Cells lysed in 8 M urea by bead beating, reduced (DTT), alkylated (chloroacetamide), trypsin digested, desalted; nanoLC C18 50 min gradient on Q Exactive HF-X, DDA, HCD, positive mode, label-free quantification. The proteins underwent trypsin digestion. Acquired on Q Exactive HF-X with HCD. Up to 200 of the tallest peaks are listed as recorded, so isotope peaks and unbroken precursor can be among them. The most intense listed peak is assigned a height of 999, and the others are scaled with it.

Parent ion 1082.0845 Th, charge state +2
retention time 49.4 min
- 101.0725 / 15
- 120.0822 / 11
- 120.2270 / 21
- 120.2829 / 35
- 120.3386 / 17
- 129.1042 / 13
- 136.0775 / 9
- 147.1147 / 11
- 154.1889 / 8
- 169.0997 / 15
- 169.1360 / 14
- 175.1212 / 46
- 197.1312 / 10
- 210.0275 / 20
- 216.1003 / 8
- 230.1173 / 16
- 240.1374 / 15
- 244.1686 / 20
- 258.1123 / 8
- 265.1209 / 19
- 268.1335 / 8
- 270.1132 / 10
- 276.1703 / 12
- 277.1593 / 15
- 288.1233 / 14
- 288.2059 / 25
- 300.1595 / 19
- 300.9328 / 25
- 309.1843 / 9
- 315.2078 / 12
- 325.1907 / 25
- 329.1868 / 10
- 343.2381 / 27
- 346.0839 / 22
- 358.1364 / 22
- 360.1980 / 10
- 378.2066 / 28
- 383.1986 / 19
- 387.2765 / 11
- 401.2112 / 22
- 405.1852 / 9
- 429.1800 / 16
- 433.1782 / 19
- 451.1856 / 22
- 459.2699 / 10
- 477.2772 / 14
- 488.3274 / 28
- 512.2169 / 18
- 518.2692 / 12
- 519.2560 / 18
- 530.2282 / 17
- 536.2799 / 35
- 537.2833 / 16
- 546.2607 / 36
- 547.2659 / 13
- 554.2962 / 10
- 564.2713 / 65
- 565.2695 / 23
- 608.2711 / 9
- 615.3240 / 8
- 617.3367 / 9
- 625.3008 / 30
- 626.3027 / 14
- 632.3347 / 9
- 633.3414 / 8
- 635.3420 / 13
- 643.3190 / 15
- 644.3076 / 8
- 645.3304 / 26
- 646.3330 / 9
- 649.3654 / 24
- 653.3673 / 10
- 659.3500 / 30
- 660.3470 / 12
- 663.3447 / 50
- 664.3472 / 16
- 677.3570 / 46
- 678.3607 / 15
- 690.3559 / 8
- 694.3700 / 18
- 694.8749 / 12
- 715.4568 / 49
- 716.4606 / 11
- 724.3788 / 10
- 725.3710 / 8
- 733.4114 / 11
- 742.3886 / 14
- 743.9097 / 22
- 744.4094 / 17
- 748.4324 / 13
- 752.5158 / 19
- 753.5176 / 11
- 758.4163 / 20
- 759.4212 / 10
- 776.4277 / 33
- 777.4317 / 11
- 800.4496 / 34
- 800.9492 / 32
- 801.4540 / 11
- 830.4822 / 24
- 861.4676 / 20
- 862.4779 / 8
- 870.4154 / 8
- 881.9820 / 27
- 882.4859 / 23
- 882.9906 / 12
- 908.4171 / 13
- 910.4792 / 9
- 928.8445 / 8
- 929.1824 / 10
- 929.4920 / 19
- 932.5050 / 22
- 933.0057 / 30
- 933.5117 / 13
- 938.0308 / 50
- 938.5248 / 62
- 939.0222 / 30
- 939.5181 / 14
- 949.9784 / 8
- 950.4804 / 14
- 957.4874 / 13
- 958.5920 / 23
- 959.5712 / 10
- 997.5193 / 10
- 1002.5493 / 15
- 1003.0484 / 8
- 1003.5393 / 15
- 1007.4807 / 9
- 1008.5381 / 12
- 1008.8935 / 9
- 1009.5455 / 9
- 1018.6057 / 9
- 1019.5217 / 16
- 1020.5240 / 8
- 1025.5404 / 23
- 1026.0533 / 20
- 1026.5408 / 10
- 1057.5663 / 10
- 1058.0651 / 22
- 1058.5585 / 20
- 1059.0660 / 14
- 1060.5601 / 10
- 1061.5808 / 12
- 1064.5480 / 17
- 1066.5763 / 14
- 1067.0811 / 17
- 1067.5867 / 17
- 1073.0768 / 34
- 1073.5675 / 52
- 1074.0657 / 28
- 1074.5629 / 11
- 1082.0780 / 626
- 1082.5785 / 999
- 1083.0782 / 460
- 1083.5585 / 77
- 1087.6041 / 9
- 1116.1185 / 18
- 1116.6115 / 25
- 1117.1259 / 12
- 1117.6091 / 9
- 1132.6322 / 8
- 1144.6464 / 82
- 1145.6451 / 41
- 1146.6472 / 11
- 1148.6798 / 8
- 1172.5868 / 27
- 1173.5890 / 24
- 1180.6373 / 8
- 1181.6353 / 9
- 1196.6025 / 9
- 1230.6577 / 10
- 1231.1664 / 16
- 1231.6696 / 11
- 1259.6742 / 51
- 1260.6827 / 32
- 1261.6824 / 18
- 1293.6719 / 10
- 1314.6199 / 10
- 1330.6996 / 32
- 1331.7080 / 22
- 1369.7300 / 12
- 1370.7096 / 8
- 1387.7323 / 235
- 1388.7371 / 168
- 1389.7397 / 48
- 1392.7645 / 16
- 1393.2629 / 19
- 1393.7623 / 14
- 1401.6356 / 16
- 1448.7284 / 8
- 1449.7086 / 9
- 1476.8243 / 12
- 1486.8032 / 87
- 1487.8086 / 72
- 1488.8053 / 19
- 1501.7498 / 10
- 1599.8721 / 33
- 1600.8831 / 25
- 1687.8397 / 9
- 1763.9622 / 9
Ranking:
- IGETYLVGAN[Deamidated]GEKDNITVLR (0.99)
PTMs: deamidation on N10 | Molecular formula: C94H155N25O33 | Monoisotopic mass: 2162.1219 Da | Error: +15.0 ppm | Protein: dTDP-glucose 4,6-dehydratase (C122C_0402, A0ABM9V1U4) | Position in protein: 246-265 | Organism: Leuconostoc gasicomitatum | Precursor neutral mass: 2162.154 Da | Residues whose order the peaks leave open: G2-E3, G11-K13, N15-I16
Peaks accounted for: 136.0775 [imm. Y], 175.1212 [y(1)], 265.1209 [internal TY], 270.1132 [internal GET-H2O], 277.1593 [internal YL], 288.1233 [internal GET], 288.2059 [y(2)], 300.1595 [b(3)], 329.1868 [internal NIT], 360.1980 [internal TYL-H2O], 378.2066 [internal TYL], 383.1986 [b(4)-H2O], 387.2765 [y(3)], 401.2112 [b(4)], 451.1856 [internal GETY], 477.2772 [internal TYLV], 488.3274 [y(4)], 536.2799 [a(5)], 537.2833 [a(5) isotope], 546.2607 [b(5)-H2O], 547.2659 [b(5)-H2O isotope], 564.2713 [b(5)], 565.2695 [b(5) isotope], 649.3654 [a(6)], 659.3500 [b(6)-H2O], 677.3570 [b(6)], 678.3607 [b(6) isotope], 694.3700 [y(13)(2+)], 694.8749 [y(13)(2+) isotope], 715.4568 [y(6)], 716.4606 [y(6) isotope], 743.9097 [y(14)(2+)], 744.4094 [y(14)(2+) isotope], 748.4324 [a(7)], 758.4163 [b(7)-H2O], 759.4212 [b(7)-H2O isotope], 776.4277 [b(7)], 777.4317 [b(7) isotope], 800.4496 [y(15)(2+)], 800.9492 [y(15)(2+) isotope], 801.4540 [y(15)(2+) 2nd isotope], 830.4822 [y(7)], 881.9820 [y(16)(2+)], 882.4859 [y(16)(2+) isotope], 882.9906 [y(16)(2+) 2nd isotope], 932.5050 [y(17)(2+)], 933.0057 [y(17)(2+) isotope], 933.5117 [y(17)(2+) 2nd isotope], 1019.5217 [b(10)], 1020.5240 [b(10) isotope], 1025.5404 [y(19)(2+)], 1073.0768 [precursor-H2O(2+)], 1073.5675 [precursor-NH3(2+)], 1074.0657 [precursor-NH3(2+) isotope], 1074.5629 [precursor-NH3(2+) 2nd isotope], 1082.0780 [precursor(2+)], 1082.5785 [precursor(2+) isotope], 1083.0782 [precursor(2+) 2nd isotope], 1144.6464 [y(10)], 1145.6451 [y(10) isotope], 1146.6472 [y(10) 2nd isotope], 1259.6742 [y(11)], 1260.6827 [y(11) isotope], 1261.6824 [y(11) 2nd isotope], 1330.6996 [y(12)], 1331.7080 [y(12) isotope], 1369.7300 [y(13)-H2O], 1370.7096 [y(13)-NH3], 1387.7323 [y(13)], 1388.7371 [y(13) isotope], 1389.7397 [y(13) 2nd isotope], 1486.8032 [y(14)], 1487.8086 [y(14) isotope], 1488.8053 [y(14) 2nd isotope], 1599.8721 [y(15)], 1600.8831 [y(15) isotope]